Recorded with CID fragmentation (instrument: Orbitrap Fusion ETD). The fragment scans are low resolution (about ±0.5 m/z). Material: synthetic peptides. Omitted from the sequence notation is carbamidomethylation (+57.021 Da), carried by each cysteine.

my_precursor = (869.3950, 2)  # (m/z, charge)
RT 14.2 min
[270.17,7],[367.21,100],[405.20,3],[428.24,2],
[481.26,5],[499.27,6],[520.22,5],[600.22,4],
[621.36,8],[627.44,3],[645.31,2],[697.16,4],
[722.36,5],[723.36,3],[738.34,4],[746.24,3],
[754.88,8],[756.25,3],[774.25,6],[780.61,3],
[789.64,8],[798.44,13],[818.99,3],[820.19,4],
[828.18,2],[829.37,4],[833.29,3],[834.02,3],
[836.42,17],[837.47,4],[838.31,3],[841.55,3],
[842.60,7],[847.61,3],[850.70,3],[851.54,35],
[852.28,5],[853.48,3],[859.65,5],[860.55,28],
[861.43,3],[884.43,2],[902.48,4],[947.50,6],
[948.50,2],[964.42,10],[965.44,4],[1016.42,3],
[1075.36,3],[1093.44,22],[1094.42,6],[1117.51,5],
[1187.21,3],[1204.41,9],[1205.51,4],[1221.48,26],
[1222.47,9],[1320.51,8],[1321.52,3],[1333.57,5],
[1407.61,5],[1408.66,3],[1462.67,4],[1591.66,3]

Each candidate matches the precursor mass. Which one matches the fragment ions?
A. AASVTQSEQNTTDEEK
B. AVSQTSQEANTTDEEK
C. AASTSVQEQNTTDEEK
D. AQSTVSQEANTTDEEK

Choice C, AASTSVQEQNTTDEEK.

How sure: secure
Peak labels: y3 405.20, b6-H2O 499.27, y4 520.22, y5 621.36, b7-H2O 627.44, b7 645.31, y6 722.36, y6+i 723.36, y13(2+) 754.88, b8-H2O 756.25, b8 774.25, y14(2+) 798.44, y15(2+) 834.02, y7 836.42, y7+i 837.47, p-H2O(2+) 860.55, b9-H2O 884.43, b9 902.48, y8 964.42, y8+i 965.44, b10 1016.42, y9-H2O 1075.36, y9 1093.44, y9+i 1094.42, b11 1117.51, y10-NH3 1204.41, y10-NH3+i 1205.51, y10 1221.48, y10+i 1222.47, y11 1320.51, y11+i 1321.52, b13 1333.57, y12 1407.61, y12+i 1408.66, b14 1462.67, b15 1591.66